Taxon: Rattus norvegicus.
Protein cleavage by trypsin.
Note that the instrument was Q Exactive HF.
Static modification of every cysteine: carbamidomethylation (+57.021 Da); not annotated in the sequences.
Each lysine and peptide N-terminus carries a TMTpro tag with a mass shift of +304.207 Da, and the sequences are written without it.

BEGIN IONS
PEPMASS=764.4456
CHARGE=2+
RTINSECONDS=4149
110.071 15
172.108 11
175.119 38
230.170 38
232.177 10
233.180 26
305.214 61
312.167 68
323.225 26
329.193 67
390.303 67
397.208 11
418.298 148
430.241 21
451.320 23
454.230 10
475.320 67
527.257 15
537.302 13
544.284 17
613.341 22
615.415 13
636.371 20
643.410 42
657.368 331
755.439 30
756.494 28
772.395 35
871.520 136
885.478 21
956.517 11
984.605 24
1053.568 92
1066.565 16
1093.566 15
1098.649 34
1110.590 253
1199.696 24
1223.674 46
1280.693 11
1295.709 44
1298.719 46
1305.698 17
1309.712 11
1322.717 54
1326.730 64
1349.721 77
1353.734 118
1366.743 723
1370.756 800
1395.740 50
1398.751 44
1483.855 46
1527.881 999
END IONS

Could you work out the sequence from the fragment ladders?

For precursor m/z 764.4456 and charge 2+: neutral mass 1526.877 Da.

y ladder, read from the C-terminal end, beginning with water plus a proton (19.018):
y1 175.119: +156.101 = R
y3 329.193: +154.074 = a gap (could be G + P, in either order)
y4 430.241: +101.048 = T
y5 544.284: +114.043 = N
y6 657.368: +113.084 = L/I
y7 772.395: +115.027 = D
y8 885.478: +113.083 = L/I
y9 956.517: +71.039 = A
y10 1053.568: +97.051 = P
y11 1110.590: +57.022 = G
From the last y ion up to MH+: 417.29 = L/I with the terminal +304.21

In the b series, reading runs from the N-terminus and begins at a proton (1.007):
b1 418.298: +417.291 = L/I with the terminal +304.21
b2 475.320: +57.022 = G
b4 643.410: +168.090 = a gap (could be A + P, in either order)
b5 756.494: +113.084 = L/I
b6 871.520: +115.026 = D
b7 984.605: +113.085 = L/I
b8 1098.649: +114.044 = N
b9 1199.696: +101.047 = T
Final b -> MH+ less water: 310.18 = a gap, left open

Combined: LGPALDLNT<154.074>R. These steps give only the mass of each gap. Any L could be I.

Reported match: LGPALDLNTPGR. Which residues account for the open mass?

Gap 154.074 -> PG (154.074)
Total: 1526.874 Da calculated, 1526.877 Da from the precursor.

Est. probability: 99%
Peak identities:
- 175.12: y1
- 305.21: intact tag
- 312.17: y3-NH3
- 329.19: y3
- 390.30: a1
- 397.21: int PALD
- 418.30: b1
- 430.24: y4
- 475.32: b2
- 527.26: y5-NH3
- 544.28: y5
- 615.42: a4
- 643.41: b4
- 657.37: y6
- 755.44: precursor-H2O++
- 756.49: b5
- 772.40: y7
- 871.52: b6
- 885.48: y8
- 956.52: y9
- 984.61: b7
- 1053.57: y10
- 1093.57: y11-NH3
- 1098.65: b8
- 1110.59: y11
- 1199.70: b9
- 1527.88: precursor